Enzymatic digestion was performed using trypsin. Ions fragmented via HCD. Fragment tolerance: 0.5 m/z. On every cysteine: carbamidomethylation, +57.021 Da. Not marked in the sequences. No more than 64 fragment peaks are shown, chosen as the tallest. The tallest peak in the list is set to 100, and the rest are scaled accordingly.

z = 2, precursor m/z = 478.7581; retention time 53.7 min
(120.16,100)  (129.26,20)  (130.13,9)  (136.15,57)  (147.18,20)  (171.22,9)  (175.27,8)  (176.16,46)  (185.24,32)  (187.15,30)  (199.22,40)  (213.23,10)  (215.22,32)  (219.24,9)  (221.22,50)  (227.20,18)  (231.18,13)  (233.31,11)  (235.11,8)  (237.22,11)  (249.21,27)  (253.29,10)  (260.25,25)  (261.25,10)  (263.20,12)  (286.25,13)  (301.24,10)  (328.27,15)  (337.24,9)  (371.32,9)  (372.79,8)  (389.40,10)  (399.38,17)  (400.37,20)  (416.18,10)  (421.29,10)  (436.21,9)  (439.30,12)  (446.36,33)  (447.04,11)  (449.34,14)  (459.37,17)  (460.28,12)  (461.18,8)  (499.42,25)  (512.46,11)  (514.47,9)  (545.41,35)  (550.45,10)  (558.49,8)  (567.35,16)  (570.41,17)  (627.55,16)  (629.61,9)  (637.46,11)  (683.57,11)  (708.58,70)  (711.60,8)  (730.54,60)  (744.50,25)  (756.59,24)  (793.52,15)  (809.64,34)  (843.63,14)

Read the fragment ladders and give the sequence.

Precursor at m/z 478.7581 and 2+, hence neutral mass 955.502 Da.

y fragments, read from the C-terminus, starting with one water and one proton (19.018):
y1 147.18: +128.16 = K/Q
y2 260.25: +113.07 = L/I
y3 389.40: +129.15 = E
y4 446.36: +56.96 = G
y5 545.41: +99.05 = V
y6 708.58: +163.17 = Y
y7 809.64: +101.06 = T
Interval from the last y ion to the full peptide (MH+): 146.87 = F

For the matched peptide, FTYVGEIK, the calculated mass is 955.501 Da. The ladders do not distinguish L from I or K from Q.

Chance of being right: 99%
Matched peaks: y1 (147.18); y2 (260.25); y3 (389.40); y4 (446.36); y5 (545.41); y6 (708.58); y7 (809.64); b2 (249.21); y3-H2O (371.32); b2-H2O (231.18); a2 (221.22); immonium Y (136.15)